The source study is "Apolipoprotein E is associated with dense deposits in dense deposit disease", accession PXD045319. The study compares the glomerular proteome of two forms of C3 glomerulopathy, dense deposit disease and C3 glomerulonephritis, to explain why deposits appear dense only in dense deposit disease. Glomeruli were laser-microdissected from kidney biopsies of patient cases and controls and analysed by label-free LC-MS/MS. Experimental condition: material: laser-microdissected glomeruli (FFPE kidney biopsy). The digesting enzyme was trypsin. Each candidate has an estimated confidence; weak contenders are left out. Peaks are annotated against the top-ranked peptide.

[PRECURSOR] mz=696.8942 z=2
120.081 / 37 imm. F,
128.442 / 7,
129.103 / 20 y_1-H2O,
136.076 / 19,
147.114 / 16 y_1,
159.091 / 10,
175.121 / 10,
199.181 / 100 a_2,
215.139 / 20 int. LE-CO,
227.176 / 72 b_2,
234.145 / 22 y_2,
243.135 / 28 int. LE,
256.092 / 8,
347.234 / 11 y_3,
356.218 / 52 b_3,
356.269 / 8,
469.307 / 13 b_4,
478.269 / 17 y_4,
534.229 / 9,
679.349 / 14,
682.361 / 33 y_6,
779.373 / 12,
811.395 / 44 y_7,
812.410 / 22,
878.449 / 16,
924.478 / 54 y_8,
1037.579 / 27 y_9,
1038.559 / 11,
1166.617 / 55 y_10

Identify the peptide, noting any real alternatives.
{"LLELIEGFMLSK": 0.99}